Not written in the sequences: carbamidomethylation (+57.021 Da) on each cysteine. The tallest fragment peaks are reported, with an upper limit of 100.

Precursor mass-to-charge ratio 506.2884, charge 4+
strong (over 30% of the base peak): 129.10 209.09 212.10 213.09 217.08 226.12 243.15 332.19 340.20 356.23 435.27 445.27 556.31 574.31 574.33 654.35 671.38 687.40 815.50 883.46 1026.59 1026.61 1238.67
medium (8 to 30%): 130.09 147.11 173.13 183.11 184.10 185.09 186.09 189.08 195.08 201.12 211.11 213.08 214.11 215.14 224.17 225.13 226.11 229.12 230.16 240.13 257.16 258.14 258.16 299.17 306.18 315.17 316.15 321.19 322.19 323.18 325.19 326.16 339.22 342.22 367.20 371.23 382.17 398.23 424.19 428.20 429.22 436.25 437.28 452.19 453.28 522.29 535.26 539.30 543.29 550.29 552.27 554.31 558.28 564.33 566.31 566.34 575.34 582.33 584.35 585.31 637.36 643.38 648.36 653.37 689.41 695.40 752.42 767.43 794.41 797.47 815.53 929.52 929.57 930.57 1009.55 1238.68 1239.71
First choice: ISEVNKIPDPNKIEIGQK (prob. 99%)
Chemical formula: C89H152N24O29; Monoisotopic mass: 2021.1157 Da; Error: +4.3 ppm; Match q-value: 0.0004; Measured neutral mass: 2021.124 Da; Stretches of unproven order: I1-N5, P8-D9, P10-N11, G16-Q17
Fragment matches: 147.11 y1; 332.19 y3; 445.27 y4; 574.33 y5; 687.40 y6; 815.50 y7; 1026.59 y9; 1238.67 y11; 543.29 b5; 671.38 b6; 564.33 b15³⁺; 130.09 y1-NH3; 257.16 y2-H2O; 556.31 y5-H2O; 1009.55 y9-NH3; 183.11 b2-H2O; 653.37 b6-H2O; 654.35 b6-NH3; 767.43 b7-NH3; 929.52 b17-H2O²⁺; 173.13 a2; 643.38 a6; 299.17 int(IGQ); 316.15 int(SEV); 340.20 int(PNK); 342.22 int(VNK); 371.23 int(KIE); 582.33 int(PNKIE)

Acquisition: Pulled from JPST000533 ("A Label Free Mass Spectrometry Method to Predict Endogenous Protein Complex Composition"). The sample is from Arabidopsis thaliana. For digestion, trypsin was used.